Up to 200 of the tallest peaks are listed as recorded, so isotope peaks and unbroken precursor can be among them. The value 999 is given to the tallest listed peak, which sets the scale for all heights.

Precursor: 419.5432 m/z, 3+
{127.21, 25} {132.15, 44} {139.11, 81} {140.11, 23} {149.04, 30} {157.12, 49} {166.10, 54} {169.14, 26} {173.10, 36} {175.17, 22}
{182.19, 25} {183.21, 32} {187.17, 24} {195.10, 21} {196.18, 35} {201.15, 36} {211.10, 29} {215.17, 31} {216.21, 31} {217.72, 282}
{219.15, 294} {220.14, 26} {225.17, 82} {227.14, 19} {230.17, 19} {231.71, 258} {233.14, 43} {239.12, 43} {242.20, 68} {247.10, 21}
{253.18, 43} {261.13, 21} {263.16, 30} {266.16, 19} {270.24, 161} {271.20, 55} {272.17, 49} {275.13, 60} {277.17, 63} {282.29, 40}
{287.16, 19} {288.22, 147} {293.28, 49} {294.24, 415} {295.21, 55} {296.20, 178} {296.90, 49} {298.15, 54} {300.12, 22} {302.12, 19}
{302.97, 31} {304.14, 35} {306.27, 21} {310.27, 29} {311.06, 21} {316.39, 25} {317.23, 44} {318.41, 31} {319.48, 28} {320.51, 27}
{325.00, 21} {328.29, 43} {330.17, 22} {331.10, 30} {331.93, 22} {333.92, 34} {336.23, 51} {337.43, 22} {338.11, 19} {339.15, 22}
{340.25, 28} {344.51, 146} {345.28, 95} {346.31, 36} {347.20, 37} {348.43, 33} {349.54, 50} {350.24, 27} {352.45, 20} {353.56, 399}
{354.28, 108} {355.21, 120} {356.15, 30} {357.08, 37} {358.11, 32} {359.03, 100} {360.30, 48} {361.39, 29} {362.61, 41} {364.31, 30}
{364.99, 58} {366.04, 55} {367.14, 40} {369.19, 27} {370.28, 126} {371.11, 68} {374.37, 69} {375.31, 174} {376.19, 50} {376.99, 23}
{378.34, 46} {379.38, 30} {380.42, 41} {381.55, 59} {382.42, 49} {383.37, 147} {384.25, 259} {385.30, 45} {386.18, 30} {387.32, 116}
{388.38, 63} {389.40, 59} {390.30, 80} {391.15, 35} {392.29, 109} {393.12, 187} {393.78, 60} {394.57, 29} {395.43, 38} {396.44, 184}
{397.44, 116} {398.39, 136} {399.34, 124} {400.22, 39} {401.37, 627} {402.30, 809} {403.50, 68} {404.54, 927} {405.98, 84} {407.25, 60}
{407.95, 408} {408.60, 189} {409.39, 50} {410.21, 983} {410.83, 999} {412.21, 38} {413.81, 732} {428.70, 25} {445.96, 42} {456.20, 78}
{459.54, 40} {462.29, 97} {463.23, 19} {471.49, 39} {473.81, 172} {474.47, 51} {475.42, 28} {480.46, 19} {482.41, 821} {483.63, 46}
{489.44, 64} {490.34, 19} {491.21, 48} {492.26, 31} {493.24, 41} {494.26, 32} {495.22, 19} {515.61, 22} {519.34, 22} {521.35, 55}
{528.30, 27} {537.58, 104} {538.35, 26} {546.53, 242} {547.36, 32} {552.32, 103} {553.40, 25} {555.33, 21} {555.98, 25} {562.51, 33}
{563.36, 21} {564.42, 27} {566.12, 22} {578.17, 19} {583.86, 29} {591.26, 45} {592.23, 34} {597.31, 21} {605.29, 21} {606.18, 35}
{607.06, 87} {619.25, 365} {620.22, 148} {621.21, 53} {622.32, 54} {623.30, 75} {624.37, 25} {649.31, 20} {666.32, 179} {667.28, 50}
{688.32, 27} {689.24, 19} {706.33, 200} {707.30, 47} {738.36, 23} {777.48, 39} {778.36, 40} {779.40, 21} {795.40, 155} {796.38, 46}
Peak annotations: 166.10 is y1, 552.32 is y5, 666.32 is y6, 795.40 is y7, 398.39 is y7++, 482.41 is y9++, 294.24 is b2, 462.29 is b4, 231.71 is b4++, 591.26 is b5, 296.20 is b5++, 353.56 is b6++, 546.53 is b10++, 413.81 is prec-H2O+++, 463.23 is b4 iso1, 553.40 is y5 iso1, 667.28 is y6 iso1, 796.38 is y7 iso1
Leading candidate: RHPAENGKSNF (confidence 0.99)
Chemical formula: C53H81N19O17
Species: Homo sapiens
Measured neutral mass: 1255.608 Da
Termini: one end was not made by the enzyme

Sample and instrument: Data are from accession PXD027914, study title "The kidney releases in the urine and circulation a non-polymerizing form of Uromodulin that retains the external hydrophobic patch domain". Derived from Homo sapiens. Conditions of this sample: method: Orbitrap Fusion Lumos, chymotrypsin digest, CID. Cleaved with chymotrypsin. The fragments were produced by CID. Low-resolution MS/MS; allow 0.5 m/z on fragment masses.